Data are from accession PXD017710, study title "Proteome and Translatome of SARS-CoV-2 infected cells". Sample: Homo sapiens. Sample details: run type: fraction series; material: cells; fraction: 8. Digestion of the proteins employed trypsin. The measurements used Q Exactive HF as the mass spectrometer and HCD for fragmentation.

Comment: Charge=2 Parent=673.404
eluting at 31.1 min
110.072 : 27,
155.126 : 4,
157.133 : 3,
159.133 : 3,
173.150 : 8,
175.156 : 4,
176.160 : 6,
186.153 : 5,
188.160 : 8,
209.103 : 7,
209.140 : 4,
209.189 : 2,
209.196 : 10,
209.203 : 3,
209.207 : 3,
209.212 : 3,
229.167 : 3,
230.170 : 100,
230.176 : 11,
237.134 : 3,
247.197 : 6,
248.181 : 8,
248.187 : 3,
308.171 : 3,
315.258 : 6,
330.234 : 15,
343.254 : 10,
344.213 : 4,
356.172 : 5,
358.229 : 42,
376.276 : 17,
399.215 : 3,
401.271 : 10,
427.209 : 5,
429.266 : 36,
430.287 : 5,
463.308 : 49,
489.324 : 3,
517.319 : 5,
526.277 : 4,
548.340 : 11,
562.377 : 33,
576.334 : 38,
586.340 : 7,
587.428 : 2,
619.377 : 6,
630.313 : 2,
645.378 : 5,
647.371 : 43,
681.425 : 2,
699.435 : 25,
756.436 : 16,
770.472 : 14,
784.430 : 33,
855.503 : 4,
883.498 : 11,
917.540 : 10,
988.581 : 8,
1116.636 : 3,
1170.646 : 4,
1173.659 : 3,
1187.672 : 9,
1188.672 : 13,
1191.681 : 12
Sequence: (tmt)-QAFAHVSK(tmt)
Chance of being right: 99%
Could also be: n/a
Modified residues: a TMT 6/10/11-plex tag on the N-terminus and a TMT 6/10/11-plex tag on K8
Calculated monoisotopic mass: 1344.7920 Da
Intensity explained: 75%
From protein: m-AAA protease-interacting protein 1, mitochondrial (MAIP1, Q8WWC4)
Position in protein: 150-157
Taxon: Homo sapiens
Explained peaks:
110.072 : 27 "Imm-H",
155.126 : 4 "?",
157.133 : 3 "?",
159.133 : 3 "?",
173.150 : 8 "?",
175.156 : 4 "?",
176.160 : 6 "?",
186.153 : 5 "?",
188.160 : 8 "?",
209.103 : 7 "int(AH)",
209.140 : 4 "int(HV-CO)",
209.189 : 2 "?",
209.196 : 10 "?",
209.203 : 3 "?",
209.207 : 3 "?",
209.212 : 3 "?",
229.167 : 3 "?",
230.170 : 100 "tag ion",
230.176 : 11 "?",
237.134 : 3 "int(HV)",
247.197 : 6 "?",
248.181 : 8 "?",
248.187 : 3 "?",
308.171 : 3 "int(AHV)",
315.258 : 6 "?",
330.234 : 15 "a1",
343.254 : 10 "?",
344.213 : 4 "?",
356.172 : 5 "int(FAH)",
358.229 : 42 "b1",
376.276 : 17 "y1",
399.215 : 3 "?",
401.271 : 10 "a2",
427.209 : 5 "int(AFAH)",
429.266 : 36 "b2",
430.287 : 5 "?",
463.308 : 49 "y2",
489.324 : 3 "?",
517.319 : 5 "?",
526.277 : 4 "?",
548.340 : 11 "a3",
562.377 : 33 "y3",
576.334 : 38 "b3",
586.340 : 7 "?",
587.428 : 2 "?",
619.377 : 6 "a4",
630.313 : 2 "?",
645.378 : 5 "?",
647.371 : 43 "b4",
681.425 : 2 "y4-H2O",
699.435 : 25 "y4",
756.436 : 16 "a5",
770.472 : 14 "y5",
784.430 : 33 "b5",
855.503 : 4 "a6",
883.498 : 11 "b6",
917.540 : 10 "y6",
988.581 : 8 "y7",
1116.636 : 3 "?",
1170.646 : 4 "?",
1173.659 : 3 "?",
1187.672 : 9 "?",
1188.672 : 13 "?",
1191.681 : 12 "?"